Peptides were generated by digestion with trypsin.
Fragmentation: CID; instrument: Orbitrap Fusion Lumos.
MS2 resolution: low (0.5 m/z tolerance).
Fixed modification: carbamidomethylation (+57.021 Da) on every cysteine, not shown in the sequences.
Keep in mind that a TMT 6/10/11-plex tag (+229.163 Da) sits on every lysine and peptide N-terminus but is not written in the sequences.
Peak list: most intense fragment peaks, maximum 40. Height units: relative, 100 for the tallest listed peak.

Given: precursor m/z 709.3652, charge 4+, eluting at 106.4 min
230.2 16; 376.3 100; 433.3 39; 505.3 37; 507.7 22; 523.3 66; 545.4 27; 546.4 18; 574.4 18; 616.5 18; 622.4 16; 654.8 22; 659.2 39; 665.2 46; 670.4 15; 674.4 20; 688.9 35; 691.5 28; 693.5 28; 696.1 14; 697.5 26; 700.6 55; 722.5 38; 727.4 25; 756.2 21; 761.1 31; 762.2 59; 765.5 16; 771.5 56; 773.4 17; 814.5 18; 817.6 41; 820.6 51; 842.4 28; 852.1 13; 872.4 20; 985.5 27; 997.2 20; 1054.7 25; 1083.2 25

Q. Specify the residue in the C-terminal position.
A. Lysine, K.

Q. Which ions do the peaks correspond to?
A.
- 376.3: y1
- 523.3: y2
- 670.4: y3
- 727.4: y4
- 842.4: y5
- 773.4: b4
- 654.8: b9^2
- 761.1: b11^2
- 507.7: b11^3
- 817.6: b12^2
- 545.4: b12^3
- 574.4: b13^3
- 997.2: b16^2
- 665.2: b16^3
- 1054.7: b17^2
- 1083.2: b18^2
- 722.5: b18^3
- 771.5: b19^3
- 820.6: b20^3
- 505.3: y2-H2O
- 852.1: b13-H2O^2
- 622.4: b15^3 or y15^3

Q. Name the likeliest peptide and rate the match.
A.
1. VCFHPTEAHVLLSGSQDGFM[Oxidation]K (99%)

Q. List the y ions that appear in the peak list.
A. y1, y2, y3, y4 and y5.

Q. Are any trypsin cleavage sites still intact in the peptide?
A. Zero.

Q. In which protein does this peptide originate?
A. GATOR2 complex protein WDR24 (WDR24, Q96S15), residues 126 to 146.

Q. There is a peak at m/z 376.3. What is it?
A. m/z 376.3: y1, the last residue (K), charge 1+.